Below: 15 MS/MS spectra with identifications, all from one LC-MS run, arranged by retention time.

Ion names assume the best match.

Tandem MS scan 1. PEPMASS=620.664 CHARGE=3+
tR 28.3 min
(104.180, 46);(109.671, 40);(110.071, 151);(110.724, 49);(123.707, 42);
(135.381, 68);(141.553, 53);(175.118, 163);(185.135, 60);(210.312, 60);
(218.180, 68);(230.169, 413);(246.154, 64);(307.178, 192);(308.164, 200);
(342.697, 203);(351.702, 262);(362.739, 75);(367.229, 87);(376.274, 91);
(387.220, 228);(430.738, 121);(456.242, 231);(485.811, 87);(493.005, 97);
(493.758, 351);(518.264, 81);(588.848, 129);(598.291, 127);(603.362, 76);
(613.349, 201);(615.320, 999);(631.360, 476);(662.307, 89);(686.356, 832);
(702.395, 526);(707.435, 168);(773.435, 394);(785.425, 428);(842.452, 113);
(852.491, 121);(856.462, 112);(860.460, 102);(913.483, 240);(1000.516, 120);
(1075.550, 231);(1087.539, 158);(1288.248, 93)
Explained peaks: y1 +R = 175.118; y2 +A = 246.154; y5 +ANS = 518.264; y6 +P = 615.320; y6++ = 308.164; y7 +A = 686.356; y8 +V = 785.425; y9 +A = 856.462; y10 +G = 913.483; y11 +S = 1000.516; y12 +S = 1087.539; b4 = 631.360; b5 +A = 702.395; b6 +A = 773.435; b7 +S = 860.460; b10 +SGA = 1075.550; y6-NH3 = 598.291; b4-H2O = 613.349; b7-H2O = 842.452; a4 = 603.362; cleaved tag = 230.169
Putative IDs:
#1 (+229.16)-ISNSAASSGAVAPANSAR	0.99
Chemical formula: C73[13C]4H131N24[15N]O28; Calculated monoisotopic mass: 1858.9700 Da; Explained intensity: 65%; Species: Felis catus

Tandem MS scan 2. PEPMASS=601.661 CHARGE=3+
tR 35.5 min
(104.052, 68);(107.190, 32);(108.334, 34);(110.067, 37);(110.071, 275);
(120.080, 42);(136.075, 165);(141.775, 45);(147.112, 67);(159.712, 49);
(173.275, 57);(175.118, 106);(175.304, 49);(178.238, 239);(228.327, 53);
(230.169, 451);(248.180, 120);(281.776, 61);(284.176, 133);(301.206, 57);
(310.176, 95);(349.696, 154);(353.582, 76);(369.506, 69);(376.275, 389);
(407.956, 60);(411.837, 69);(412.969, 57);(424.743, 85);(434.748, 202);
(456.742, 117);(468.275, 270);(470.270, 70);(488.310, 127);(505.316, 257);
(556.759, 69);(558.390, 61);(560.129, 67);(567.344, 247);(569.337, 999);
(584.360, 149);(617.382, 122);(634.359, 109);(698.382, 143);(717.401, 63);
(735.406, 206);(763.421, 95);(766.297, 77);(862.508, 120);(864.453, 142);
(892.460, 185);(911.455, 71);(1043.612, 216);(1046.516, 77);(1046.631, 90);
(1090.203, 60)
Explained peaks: y1 +K(+229.16) = 376.275; y2 +E = 505.316; y3 +E = 634.359; y4 +T = 735.406; y5 +E = 864.453; b2 +(+229.16)-TH = 468.275; b3 +V = 567.344; b3++ = 284.176; b4 +M = 698.382; b4++ = 349.696; b6++ +LG = 434.748; b7++ +A = 470.270; y4-H2O = 717.401; M immonium = 104.052; H immonium = 110.071; cleaved tag = 230.169
Putative IDs:
#1 (+229.16)-THVMLGAETEEK(+229.16)	0.99
Chemical formula: C72[13C]8H133N17[15N]2O25S; Calculated monoisotopic mass: 1801.9650 Da; Explained intensity: 42%; Species: Felis catus

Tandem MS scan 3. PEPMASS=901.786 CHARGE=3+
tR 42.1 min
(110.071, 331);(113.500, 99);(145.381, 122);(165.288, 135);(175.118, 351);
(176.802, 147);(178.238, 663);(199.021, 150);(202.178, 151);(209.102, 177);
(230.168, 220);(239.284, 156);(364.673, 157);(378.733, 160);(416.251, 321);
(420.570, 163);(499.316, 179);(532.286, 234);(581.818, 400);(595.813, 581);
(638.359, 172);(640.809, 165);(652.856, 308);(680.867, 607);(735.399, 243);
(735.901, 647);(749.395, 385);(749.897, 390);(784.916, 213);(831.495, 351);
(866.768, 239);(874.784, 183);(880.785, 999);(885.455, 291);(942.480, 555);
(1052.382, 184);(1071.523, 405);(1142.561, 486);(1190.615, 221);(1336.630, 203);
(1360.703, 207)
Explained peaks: y1 +R = 175.118; b3 +(+229.16)-K(+229.16)ED = 831.495; b3++ = 416.251; b6 +AC(+57.02)Q = 1190.615; b6++ = 595.813; b8++ +LG = 680.867; b9++ +H = 749.395; b10++ +A = 784.916; y8-CH4SO = 885.455; y9-CH4SO = 942.480; y10-CH4SO = 1071.523; y11-CH4SO = 1142.561; y13-CH4SO = 1336.630; H immonium = 110.071; cleaved tag = 230.168; b9++ M+1 = 749.897
Putative IDs:
#1 (+229.16)-K(+229.16)EDAC(+57.02)QLGHAEGPC(+57.02)LGM(+15.99)VTR	0.90
Chemical formula: C106[13C]8H189N31[15N]2O36S3; Calculated monoisotopic mass: 2702.3344 Da; Explained intensity: 48%; Species: Felis catus

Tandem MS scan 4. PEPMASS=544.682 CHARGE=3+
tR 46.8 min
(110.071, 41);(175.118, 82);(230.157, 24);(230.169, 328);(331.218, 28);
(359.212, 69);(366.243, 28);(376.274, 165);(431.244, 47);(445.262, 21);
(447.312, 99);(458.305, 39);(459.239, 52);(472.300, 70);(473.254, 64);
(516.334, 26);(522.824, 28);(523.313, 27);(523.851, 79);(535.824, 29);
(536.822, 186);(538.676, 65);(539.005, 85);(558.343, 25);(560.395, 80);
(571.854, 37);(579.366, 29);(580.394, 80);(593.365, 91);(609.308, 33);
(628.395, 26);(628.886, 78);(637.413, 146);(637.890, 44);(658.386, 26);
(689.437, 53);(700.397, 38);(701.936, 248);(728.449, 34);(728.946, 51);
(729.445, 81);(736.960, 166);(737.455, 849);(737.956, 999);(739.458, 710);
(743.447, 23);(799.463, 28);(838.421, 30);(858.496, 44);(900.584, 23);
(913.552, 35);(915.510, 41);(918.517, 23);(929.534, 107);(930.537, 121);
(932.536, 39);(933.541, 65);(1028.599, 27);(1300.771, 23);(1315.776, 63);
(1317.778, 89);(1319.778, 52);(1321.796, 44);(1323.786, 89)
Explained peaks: y1 +K(+229.16) = 376.274; y2 +A = 447.312; y3 +I = 560.395; y4 +E = 689.437; y5++ +K(+229.16) = 523.851; y6++ +L = 580.394; y7++ +N = 637.413; b1 +(+229.16)-E = 359.212; b2 +N = 473.254; b4++ +LK(+229.16) = 472.300; b5++ +E = 536.822; b6++ +I = 593.365; b7++ +A = 628.886; a1 = 331.218; a2 = 445.262; a3 = 558.343; precursor-H2O+++ = 538.676; precursor-NH3+++ = 539.005; cleaved tag = 230.169
Putative IDs:
#1 (+229.16)-ENLK(+229.16)EIAK(+229.16)	0.99
Chemical formula: C65[13C]12H133N14[15N]3O20; Calculated monoisotopic mass: 1631.0226 Da; Explained intensity: 28%; Species: Felis catus

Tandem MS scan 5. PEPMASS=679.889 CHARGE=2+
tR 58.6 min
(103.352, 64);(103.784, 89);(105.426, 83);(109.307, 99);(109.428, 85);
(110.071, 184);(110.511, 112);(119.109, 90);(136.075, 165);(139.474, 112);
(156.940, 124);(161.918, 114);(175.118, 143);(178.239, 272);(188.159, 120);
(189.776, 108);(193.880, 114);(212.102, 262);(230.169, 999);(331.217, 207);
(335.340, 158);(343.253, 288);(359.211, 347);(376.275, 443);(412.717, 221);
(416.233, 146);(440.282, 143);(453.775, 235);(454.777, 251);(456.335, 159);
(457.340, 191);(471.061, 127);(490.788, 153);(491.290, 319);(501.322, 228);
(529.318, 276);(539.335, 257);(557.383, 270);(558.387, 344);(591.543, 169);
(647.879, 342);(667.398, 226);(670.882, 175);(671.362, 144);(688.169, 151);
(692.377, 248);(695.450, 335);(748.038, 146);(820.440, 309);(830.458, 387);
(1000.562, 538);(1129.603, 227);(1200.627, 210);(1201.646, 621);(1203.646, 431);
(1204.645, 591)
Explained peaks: y1 +K(+229.16) = 376.275; y2 +Y = 539.335; y3 +Q = 667.398; y4 +Y = 830.458; y6 +GL = 1000.562; b1 +(+229.16)-E = 359.211; b2 +G = 416.233; b3 +L = 529.318; b4 +Y = 692.377; b5 +Q = 820.440; a1 = 331.217; a3 = 501.322; precursor-H2O++ = 670.882; Y immonium = 136.075; cleaved tag = 230.169
Putative IDs:
#1 (+229.16)-EGLYQYK(+229.16)	0.99
Chemical formula: C58[13C]8H101N11[15N]2O17; Calculated monoisotopic mass: 1357.7647 Da; Explained intensity: 37%; Species: Felis catus

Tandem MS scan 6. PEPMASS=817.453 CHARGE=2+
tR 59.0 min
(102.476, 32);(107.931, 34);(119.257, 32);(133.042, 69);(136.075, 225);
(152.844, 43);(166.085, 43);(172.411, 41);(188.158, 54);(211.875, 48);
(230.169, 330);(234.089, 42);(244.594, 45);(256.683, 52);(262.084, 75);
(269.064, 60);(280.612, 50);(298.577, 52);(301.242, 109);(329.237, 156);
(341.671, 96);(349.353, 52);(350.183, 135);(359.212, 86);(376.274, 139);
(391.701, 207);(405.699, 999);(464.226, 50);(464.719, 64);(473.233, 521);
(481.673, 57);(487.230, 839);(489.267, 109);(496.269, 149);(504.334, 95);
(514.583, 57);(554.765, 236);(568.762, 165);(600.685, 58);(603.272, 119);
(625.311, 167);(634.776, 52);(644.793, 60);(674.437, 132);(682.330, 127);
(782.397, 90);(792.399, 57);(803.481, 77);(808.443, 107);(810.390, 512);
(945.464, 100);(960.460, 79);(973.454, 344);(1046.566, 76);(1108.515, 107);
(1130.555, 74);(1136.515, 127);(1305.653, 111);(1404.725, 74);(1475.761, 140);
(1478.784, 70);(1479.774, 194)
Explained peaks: y1 +K(+229.16) = 376.274; y2 +Q = 504.334; y4 +GI = 674.437; y5 +E = 803.481; y7 +NE = 1046.566; y9 +C(+57.02)V = 1305.653; b1 +(+229.16)-V = 329.237; b2 +C(+57.02) = 489.267; b6 = 960.460; b8 +GI = 1130.555; a1 = 301.242; precursor-H2O++ = 808.443; C(cam) immonium = 133.042; cleaved tag = 230.169
Putative IDs:
#1 (+229.16)-VC(+57.02)VNEEGIQK(+229.16)	0.90
Chemical formula: C64[13C]8H122N16[15N]2O22S; Calculated monoisotopic mass: 1632.8911 Da; Explained intensity: 19%; Species: Felis catus

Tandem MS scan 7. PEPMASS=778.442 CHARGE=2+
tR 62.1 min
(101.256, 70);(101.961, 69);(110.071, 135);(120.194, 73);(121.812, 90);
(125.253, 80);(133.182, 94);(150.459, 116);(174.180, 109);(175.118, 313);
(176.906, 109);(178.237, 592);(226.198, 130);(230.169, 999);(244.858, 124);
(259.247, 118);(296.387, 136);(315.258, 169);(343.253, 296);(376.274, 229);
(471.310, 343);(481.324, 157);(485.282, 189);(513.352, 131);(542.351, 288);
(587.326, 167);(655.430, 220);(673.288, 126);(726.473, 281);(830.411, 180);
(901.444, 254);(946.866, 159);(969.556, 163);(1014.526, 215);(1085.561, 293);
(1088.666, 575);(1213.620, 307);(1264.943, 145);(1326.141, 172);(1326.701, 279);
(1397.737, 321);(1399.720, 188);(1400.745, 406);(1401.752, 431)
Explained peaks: y1 +R = 175.118; y6 = 587.326; y8 +NE = 830.411; y9 +A = 901.444; y10 +L = 1014.526; y11 +A = 1085.561; y12 +Q = 1213.620; b1 +(+229.16)-L = 343.253; b2 +Q = 471.310; b3 +A = 542.351; b4 +L = 655.430; b5 +A = 726.473; b7 +NE = 969.556; a1 = 315.258; cleaved tag = 230.169
Putative IDs:
#1 (+229.16)-LQALANEQAAAAR	0.99
Chemical formula: C63[13C]4H115N20[15N]O21; Calculated monoisotopic mass: 1554.8681 Da; Explained intensity: 45%; Species: Felis catus

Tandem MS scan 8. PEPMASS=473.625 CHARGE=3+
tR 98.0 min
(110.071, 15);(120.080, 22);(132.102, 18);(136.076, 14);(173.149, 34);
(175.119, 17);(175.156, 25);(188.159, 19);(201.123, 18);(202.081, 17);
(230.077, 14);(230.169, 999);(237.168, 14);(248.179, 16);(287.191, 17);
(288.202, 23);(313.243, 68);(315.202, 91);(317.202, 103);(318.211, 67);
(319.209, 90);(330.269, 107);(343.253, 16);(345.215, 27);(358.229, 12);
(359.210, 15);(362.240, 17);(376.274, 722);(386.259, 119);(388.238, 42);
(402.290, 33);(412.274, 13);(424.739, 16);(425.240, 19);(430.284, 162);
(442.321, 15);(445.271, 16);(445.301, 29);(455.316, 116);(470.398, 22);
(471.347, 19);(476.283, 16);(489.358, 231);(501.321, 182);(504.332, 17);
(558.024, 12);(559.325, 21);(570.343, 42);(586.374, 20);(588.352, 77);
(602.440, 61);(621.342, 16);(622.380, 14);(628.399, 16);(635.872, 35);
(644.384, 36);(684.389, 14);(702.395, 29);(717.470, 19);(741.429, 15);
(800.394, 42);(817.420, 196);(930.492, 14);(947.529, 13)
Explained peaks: y1 +L = 132.102; y2 +K(+229.16) = 489.358; y3 +L = 602.440; y4 +D = 717.470; b1 +(+229.16)-S = 317.202; b2 +L = 430.284; b3 +A = 501.321; b4 +S = 588.352; b5 +N = 702.395; b6 +D = 817.420; b8++ +LK(+229.16) = 644.384; y2-H2O = 471.347; b2-H2O = 412.274; b4-H2O = 570.343; b5-H2O = 684.389; b6-NH3 = 800.394; b8-NH3++ = 635.872; a2 = 402.290; internal-DLK(+229.16) = 586.374; cleaved tag = 230.169
Putative IDs:
#1 (+229.16)-SLASNDLK(+229.16)L	0.99
Chemical formula: C57[13C]8H113N13[15N]2O19; Calculated monoisotopic mass: 1417.8546 Da; Explained intensity: 53%; Species: Felis catus

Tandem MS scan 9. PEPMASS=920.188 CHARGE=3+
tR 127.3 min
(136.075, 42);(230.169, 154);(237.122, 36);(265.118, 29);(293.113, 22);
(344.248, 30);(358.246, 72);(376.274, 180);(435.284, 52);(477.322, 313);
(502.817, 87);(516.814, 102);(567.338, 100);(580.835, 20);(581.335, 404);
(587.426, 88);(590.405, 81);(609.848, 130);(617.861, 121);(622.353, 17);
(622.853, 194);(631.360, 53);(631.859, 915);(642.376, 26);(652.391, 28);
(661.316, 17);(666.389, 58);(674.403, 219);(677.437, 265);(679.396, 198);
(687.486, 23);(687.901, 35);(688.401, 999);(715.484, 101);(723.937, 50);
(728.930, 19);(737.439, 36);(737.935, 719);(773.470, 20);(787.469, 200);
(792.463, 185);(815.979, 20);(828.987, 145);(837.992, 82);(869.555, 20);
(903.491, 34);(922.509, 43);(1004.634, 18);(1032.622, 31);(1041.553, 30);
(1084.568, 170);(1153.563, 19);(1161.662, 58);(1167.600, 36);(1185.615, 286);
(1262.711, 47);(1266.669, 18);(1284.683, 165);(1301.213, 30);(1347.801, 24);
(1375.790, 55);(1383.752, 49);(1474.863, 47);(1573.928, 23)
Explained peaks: y1 +K(+229.16) = 376.274; y2 +T = 477.322; y3 +I = 590.405; y4 +S = 677.437; y5 +D = 792.463; y7 +YE = 1084.568; y8 +T = 1185.615; y9 +V = 1284.683; y10 +V = 1383.752; b1 +(+229.16)-K(+229.16) = 587.426; b2 +Q = 715.484; b2++ = 358.246; b4 +PG = 869.555; b4++ = 435.284; b5 +Y = 1032.622; b5++ = 516.814; b6 +E = 1161.662; b6++ = 581.335; b7 +T = 1262.711; b7++ = 631.859; b8 +L = 1375.790; b8++ = 688.401; b9 +V = 1474.863; b9++ = 737.935; b10 +V = 1573.928; b10++ = 787.469; b11++ +T = 837.992; b14++ +YED = 1041.553; y6-H2O = 903.491; y8-H2O = 1167.600; y9-H2O = 1266.669; b7-H2O++ = 622.853; b8-H2O++ = 679.396; b9-H2O++ = 728.930; b11-H2O++ = 828.987; a2 = 687.486; a8 = 1347.801; internal-TY-CO = 237.122; internal-TY = 265.118; internal-YE = 293.113; internal-PGYETL = 661.316; Y immonium = 136.075; cleaved tag = 230.169
Putative IDs:
#1 (+229.16)-K(+229.16)QPGYETLVVTYEDSITK(+229.16)	0.99
Chemical formula: C117[13C]12H207N24[15N]3O38; Calculated monoisotopic mass: 2757.5409 Da; Explained intensity: 85%; Species: Felis catus

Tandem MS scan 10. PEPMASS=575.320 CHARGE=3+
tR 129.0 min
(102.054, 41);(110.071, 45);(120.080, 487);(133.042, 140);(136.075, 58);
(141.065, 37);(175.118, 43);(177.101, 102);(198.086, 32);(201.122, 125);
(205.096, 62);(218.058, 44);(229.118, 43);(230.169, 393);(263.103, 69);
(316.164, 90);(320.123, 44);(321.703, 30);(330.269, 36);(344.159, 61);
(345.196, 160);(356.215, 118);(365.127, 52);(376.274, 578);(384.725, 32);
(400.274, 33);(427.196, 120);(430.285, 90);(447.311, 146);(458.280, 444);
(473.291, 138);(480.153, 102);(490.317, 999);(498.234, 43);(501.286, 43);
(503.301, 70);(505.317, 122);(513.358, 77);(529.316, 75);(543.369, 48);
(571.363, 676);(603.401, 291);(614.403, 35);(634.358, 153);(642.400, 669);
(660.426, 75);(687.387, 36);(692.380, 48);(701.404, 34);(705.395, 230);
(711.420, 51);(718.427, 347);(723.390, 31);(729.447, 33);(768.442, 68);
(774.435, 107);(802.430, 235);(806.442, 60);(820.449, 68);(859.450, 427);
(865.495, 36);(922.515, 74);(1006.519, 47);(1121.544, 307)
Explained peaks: y1 +K(+229.16) = 376.274; y2 +N = 490.317; y3 +I = 603.401; y4 +D = 718.427; y5 +F = 865.495; y6 +G = 922.515; b1 +(+229.16)-D = 345.196; b2 +I = 458.280; b3 +I = 571.363; b4 +A = 642.400; b5 +C(+57.02) = 802.430; b6 +G = 859.450; b7 +F = 1006.519; b8 +D = 1121.544; y2-NH3 = 473.291; y4-NH3 = 701.404; a2 = 430.285; a3 = 543.369; a4 = 614.403; a5 = 774.435; internal-GF-CO = 177.101; internal-DI-CO = 201.122; internal-GF = 205.096; internal-C(+57.02)G = 218.058; internal-DI = 229.118; internal-FD = 263.103; internal-GFD = 320.123; internal-C(+57.02)GF = 365.127; internal-C(+57.02)GFD = 480.153; F immonium = 120.080; C(cam) immonium = 133.042; cleaved tag = 230.169
Putative IDs:
#1 (+229.16)-DIIAC(+57.02)GFDINK(+229.16)	0.99
Chemical formula: C71[13C]8H128N16[15N]2O22S; Calculated monoisotopic mass: 1722.9380 Da; Explained intensity: 77%; Species: Felis catus

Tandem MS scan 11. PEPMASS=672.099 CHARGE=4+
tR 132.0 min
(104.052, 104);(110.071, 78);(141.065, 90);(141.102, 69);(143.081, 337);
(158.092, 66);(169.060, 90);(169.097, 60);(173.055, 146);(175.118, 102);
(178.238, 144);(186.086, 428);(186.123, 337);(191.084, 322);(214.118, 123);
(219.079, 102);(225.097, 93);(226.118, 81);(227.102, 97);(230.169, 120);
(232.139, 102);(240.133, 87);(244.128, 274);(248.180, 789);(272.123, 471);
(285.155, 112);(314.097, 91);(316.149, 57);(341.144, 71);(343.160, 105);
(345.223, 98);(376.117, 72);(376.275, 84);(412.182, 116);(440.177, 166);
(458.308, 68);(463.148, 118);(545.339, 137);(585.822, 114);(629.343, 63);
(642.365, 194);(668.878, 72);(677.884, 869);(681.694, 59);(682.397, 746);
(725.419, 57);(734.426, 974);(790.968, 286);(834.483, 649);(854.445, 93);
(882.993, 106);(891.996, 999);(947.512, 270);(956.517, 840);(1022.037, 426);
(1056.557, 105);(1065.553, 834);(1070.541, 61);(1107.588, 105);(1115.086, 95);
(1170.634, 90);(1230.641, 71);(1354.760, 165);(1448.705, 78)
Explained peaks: y1 +R = 175.118; y2 +G = 232.139; y3 +I = 345.223; y4 +I = 458.308; y5 +S = 545.339; y6 +H = 682.397; y8 +GD = 854.445; y1-NH3 = 158.092; y11-H2O = 1107.588; M immonium = 104.052; H immonium = 110.071; cleaved tag = 230.169
Putative IDs:
#1 (+229.16)-DGVANVSMEDSLIALSGDHSIIGR	0.90
Chemical formula: C110[13C]4H190N31[15N]O40S; Calculated monoisotopic mass: 2684.3642 Da; Explained intensity: 13%

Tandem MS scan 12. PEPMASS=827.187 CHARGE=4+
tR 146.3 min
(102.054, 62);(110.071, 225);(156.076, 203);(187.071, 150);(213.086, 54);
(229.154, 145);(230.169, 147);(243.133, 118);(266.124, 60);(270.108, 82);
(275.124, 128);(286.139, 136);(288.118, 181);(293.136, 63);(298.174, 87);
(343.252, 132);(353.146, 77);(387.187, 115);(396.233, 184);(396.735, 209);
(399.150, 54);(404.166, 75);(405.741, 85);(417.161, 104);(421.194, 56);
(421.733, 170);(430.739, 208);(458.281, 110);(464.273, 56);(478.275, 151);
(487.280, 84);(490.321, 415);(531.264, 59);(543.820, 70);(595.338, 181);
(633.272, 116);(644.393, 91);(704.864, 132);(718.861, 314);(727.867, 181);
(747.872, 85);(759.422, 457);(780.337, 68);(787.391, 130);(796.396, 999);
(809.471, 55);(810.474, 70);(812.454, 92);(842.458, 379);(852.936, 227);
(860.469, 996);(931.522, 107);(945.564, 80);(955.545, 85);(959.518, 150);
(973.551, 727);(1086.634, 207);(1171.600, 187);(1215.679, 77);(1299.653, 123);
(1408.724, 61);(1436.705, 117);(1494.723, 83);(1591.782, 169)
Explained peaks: y1 +H = 156.076; y2 +H = 293.136; y3 +Q = 421.194; y5 +PD = 633.272; y6 +F = 780.337; y10 = 1494.723; y10++ = 747.872; y11 +P = 1591.782; y11++ = 796.396; y11+++ = 531.264; y12++ +I = 852.936; b1 +(+229.16)-I = 343.252; b2 +F = 490.321; b4 +PG = 644.393; b5 +D = 759.422; b6 +T = 860.469; b7 +I = 973.551; b8 +L = 1086.634; b9 +E = 1215.679; y2-H2O = 275.124; y3-NH3 = 404.166; y11-H2O++ = 787.391; b6-H2O = 842.458; b7-H2O = 955.545; internal-GE = 187.071; internal-PD = 213.086; internal-LE = 243.133; internal-QH = 266.124; internal-PGD = 270.108; internal-GEV = 286.139; internal-ETG = 288.118; internal-GDTI = 387.187; internal-ETGE = 417.161; internal-PPMK(+229.16)E = 812.454; internal-PPMK(+229.16)EF = 959.518; E immonium = 102.054; H immonium = 110.071; cleaved tag = 230.169
Putative IDs:
#1 (+229.16)-IFPGDTILETGEVIPPMK(+229.16)EFPDQHH	0.99
Chemical formula: C146[13C]8H235N33[15N]2O43S; Calculated monoisotopic mass: 3304.7208 Da; Explained intensity: 70%; Species: Felis catus

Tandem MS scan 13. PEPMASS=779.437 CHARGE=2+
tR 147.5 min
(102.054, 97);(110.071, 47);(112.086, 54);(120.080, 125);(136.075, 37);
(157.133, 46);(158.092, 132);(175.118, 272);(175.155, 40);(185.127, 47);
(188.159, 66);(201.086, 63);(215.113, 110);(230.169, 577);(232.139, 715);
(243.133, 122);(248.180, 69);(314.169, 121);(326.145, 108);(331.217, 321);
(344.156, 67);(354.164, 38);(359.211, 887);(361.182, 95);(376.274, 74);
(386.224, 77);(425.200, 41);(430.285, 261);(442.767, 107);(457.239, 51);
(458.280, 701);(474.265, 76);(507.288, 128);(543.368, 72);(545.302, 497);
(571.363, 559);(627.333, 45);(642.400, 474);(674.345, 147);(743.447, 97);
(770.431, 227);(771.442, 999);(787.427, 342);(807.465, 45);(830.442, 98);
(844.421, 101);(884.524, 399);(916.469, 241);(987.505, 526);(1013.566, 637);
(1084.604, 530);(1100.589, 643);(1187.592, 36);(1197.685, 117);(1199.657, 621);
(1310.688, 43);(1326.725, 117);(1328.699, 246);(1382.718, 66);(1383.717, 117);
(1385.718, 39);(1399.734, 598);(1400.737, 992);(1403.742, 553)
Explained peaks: y1 +R = 175.118; y2 +G = 232.139; y3 +E = 361.182; y4 +L = 474.265; y5 +A = 545.302; y6 +E = 674.345; y7 +L = 787.427; y8 +E = 916.469; y9 +A = 987.505; y10 +L = 1100.589; y11 +V = 1199.657; b1 +(+229.16)-E = 359.211; b2 +V = 458.280; b3 +L = 571.363; b4 +A = 642.400; b5 +E = 771.442; b6 +L = 884.524; b7 +E = 1013.566; b8 +A = 1084.604; b9 +L = 1197.685; b10 +E = 1326.725; y1-NH3 = 158.092; y2-NH3 = 215.113; y3-NH3 = 344.156; y4-NH3 = 457.239; a1 = 331.217; a2 = 430.285; a3 = 543.368; a5 = 743.447; precursor-H2O++ = 770.431; internal-LA-CO = 157.133; internal-LA = 185.127; internal-AE = 201.086; internal-EL = 243.133; internal-LAE = 314.169; E immonium = 102.054; R-NH3 immonium = 112.086; cleaved tag = 230.169
Putative IDs:
#1 (+229.16)-EVLAELEALEGR	0.99
Chemical formula: C65[13C]4H117N16[15N]O23; Calculated monoisotopic mass: 1556.8613 Da; Explained intensity: 75%; Species: Felis catus

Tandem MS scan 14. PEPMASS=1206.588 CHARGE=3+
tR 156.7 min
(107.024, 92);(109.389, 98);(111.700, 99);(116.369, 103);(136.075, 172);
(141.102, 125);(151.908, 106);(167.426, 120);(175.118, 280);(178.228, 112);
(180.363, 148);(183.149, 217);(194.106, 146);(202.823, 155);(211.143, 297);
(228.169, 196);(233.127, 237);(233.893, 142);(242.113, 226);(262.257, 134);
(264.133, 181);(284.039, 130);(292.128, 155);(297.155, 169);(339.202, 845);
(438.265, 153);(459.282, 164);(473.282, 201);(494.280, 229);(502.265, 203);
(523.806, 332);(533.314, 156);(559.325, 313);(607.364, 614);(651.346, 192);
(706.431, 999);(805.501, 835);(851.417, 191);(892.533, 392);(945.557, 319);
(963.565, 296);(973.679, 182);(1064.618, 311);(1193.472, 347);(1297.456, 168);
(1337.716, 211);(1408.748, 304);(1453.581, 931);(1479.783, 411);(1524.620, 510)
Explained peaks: y1 +R = 175.118; y10 = 1193.472; y12 +PY = 1453.581; y13 +A = 1524.620; b2 +(+229.16)-YT = 494.280; b3 +I = 607.364; b4 +V = 706.431; b5 +V = 805.501; b6 +S = 892.533; b7 +A = 963.565; b8 +T = 1064.618; b11 +ASD = 1337.716; b12 +A = 1408.748; b13 +A = 1479.783; b7-H2O = 945.557; internal-PL-CO = 183.149; internal-PL = 211.143; internal-QY-CO = 264.133; internal-QY = 292.128; internal-PLQ = 339.202; internal-PLQY = 502.265; Y immonium = 136.075
Putative IDs:
#1 (+229.16)-YTIVVSATASDAAPLQYLAPYSGC(+57.02)SMGEYFR	0.90
Chemical formula: C160[13C]4H246N37[15N]O50S2; Calculated monoisotopic mass: 3616.7421 Da; Explained intensity: 66%; Species: Felis catus

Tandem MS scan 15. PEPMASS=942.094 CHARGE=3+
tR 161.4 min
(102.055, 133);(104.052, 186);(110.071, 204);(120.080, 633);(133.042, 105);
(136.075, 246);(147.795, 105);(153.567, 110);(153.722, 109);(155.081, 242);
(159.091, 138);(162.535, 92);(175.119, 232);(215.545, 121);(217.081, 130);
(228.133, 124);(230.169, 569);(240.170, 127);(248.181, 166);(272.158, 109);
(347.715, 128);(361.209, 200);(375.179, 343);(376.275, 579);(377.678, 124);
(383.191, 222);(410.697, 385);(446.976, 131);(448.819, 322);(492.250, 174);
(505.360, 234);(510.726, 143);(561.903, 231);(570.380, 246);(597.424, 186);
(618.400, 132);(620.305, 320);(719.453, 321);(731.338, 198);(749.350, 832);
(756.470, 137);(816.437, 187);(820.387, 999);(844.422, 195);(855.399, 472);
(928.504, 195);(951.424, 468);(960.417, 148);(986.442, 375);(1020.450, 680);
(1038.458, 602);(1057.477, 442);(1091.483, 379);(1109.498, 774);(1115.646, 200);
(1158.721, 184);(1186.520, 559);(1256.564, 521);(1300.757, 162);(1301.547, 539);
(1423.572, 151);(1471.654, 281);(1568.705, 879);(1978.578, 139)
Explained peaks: y1 +R = 175.119; y7 = 855.399; y8 +M = 986.442; y9 +A = 1057.477; y10 +E = 1186.520; y11 +D = 1301.547; y13 +GI = 1471.654; y14 +P = 1568.705; b1 +(+229.16)-M = 361.209; b2 +M = 492.250; b3 +Q = 620.305; b4 +E = 749.350; b5 +A = 820.387; b6 +M = 951.424; b7 +S = 1038.458; b8 +A = 1109.498; b9 +F = 1256.564; b4-H2O = 731.338; b7-H2O = 1020.450; b8-H2O = 1091.483; internal-PG = 155.081; internal-PGID = 383.191; E immonium = 102.055; M immonium = 104.052; F immonium = 120.080; Y immonium = 136.075; cleaved tag = 230.169
Putative IDs:
#1 (+229.16)-MMQEAMSAFPGIDEAMSYAEVMR	0.99
Chemical formula: C117[13C]4H191N28[15N]O38S5; Calculated monoisotopic mass: 2823.2613 Da; Explained intensity: 64%; Species: Felis catus

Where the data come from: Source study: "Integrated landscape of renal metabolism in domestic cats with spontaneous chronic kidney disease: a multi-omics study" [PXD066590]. Species sampled: Felis catus. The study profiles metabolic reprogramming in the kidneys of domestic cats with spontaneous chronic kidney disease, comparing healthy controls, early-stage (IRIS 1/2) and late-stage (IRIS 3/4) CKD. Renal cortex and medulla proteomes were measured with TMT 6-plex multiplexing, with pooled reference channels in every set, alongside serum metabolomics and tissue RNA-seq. Conditions of this sample: material: kidney cortex. Digestion enzyme: trypsin. Mass spectrometer: Orbitrap Fusion Lumos.